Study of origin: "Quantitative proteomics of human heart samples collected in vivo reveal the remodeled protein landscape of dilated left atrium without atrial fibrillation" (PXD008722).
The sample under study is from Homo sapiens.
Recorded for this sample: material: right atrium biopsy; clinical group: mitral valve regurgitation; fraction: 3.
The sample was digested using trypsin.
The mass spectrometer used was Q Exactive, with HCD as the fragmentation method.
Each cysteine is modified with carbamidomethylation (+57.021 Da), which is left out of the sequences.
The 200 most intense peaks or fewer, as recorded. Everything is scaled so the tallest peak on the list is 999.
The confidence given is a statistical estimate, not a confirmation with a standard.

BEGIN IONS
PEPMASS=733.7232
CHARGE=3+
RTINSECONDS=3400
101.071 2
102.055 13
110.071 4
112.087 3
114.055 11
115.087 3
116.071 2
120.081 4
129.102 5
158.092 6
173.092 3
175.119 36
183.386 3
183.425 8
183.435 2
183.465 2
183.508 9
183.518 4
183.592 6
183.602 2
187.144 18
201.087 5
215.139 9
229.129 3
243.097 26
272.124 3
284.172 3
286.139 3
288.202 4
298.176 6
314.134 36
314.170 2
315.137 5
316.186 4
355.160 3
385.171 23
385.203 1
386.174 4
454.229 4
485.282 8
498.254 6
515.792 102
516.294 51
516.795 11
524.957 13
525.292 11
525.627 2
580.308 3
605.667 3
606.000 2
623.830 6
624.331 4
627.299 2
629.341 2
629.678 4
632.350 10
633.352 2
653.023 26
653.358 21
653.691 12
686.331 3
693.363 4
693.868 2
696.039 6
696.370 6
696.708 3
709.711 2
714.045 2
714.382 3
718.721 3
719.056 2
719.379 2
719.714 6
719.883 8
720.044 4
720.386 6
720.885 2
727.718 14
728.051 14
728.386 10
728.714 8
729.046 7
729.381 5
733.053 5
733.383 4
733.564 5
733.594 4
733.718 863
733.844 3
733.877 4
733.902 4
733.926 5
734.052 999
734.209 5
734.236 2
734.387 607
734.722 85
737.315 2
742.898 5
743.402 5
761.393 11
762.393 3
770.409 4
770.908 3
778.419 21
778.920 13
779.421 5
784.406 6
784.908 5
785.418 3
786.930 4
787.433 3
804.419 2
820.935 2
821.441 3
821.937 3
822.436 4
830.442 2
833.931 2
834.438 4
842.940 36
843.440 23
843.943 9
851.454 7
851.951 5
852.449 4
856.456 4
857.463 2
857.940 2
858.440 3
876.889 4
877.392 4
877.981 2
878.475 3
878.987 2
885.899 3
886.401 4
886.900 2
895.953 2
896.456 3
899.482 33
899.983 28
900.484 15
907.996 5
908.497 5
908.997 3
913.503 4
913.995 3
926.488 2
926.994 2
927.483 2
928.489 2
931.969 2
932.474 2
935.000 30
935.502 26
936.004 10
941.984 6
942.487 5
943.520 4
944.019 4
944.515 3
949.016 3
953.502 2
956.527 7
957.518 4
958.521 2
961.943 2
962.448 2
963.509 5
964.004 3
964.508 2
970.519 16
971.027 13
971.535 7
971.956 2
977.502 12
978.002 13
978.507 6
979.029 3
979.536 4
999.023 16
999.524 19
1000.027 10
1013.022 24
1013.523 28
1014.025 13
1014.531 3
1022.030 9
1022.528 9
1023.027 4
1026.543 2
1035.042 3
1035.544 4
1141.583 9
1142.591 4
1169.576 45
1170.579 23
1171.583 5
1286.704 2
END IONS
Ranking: {"[Acetyl]-AEAALEAVRSELREFPAAAR": 0.99}
Modifications: acetylation on the N-terminus
Elemental formula: C95H155N29O31
Bonds covered: 15 of 19
Neutral mass: 2198.148 Da
Residues the ladder does not order: A7-R9, L12-R13, P16-A17
Fragment annotation:
- 102.055: immonium E
- 112.087: immonium R-NH3
- 114.055: b1
- 120.081: immonium F
- 158.092: y1-NH3
- 173.092: int EA-CO
- 175.119: y1
- 201.087: int EA
- 229.129: y2-NH3
- 243.097: b2
- 272.124: int EAA
- 286.139: a3
- 314.134: b3
- 314.170: int ALE
- 315.137: b3 isotope
- 385.171: b4
- 386.174: b4 isotope
- 485.282: y5
- 498.254: b5
- 515.792: y9++
- 516.294: y9++ isotope
- 516.795: y9++ 2nd isotope
- 580.308: y10++
- 623.830: y11++
- 624.331: y11++ isotope
- 627.299: b6
- 629.341: y17+++
- 629.678: y17+++ isotope
- 632.350: y6
- 633.352: y6 isotope
- 653.023: y18+++
- 653.358: y18+++ isotope
- 653.691: y18+++ 2nd isotope
- 693.363: y12-NH3++
- 693.868: y12-NH3++ isotope
- 696.039: y19+++
- 696.370: y19+++ isotope
- 696.708: y19+++ 2nd isotope
- 719.883: b13++
- 720.386: b13++ isotope
- 720.885: b13++ 2nd isotope
- 727.718: p-H2O+++
- 728.051: p-H2O+++ isotope
- 728.386: p-H2O+++ 2nd isotope
- 733.718: p+++
- 742.898: y13-NH3++
- 743.402: y13-NH3++ isotope
- 761.393: y7
- 762.393: y7 isotope
- 778.419: y14-NH3++
- 778.920: y14-NH3++ isotope
- 779.421: y14-NH3++ 2nd isotope
- 784.406: b14++
- 784.908: b14++ isotope
- 786.930: y14++
- 787.433: y14++ isotope
- 842.940: y15-NH3++
- 843.440: y15-NH3++ isotope
- 843.943: y15-NH3++ 2nd isotope
- 851.454: y15++
- 851.951: y15++ isotope
- 852.449: y15++ 2nd isotope
- 857.940: b15++
- 858.440: b15++ isotope
- 899.482: y8-H2O
- 900.484: y8-H2O isotope
- 907.996: y16++
- 908.497: y16++ isotope
- 908.997: y16++ 2nd isotope
- 935.000: y17-NH3++
- 935.502: y17-NH3++ isotope
- 936.004: y17-NH3++ 2nd isotope
- 941.984: b17++
- 942.487: b17++ isotope
- 943.520: y17++
- 944.019: y17++ isotope
- 944.515: y17++ 2nd isotope
- 953.502: b9
- 970.519: y18-NH3++
- 971.027: y18-NH3++ isotope
- 971.535: y18-NH3++ 2nd isotope
- 977.502: b18++
- 978.002: b18++ isotope
- 978.507: b18++ 2nd isotope
- 979.029: y18++
- 979.536: y18++ isotope
- 1013.022: b19++
- 1013.523: b19++ isotope
- 1014.025: b19++ 2nd isotope
- 1014.531: b19++ 3rd isotope
- 1035.042: y19-NH3++
- 1035.544: y19-NH3++ isotope
- 1141.583: a11
- 1142.591: a11 isotope
- 1169.576: b11
- 1170.579: b11 isotope
- 1171.583: b11 2nd isotope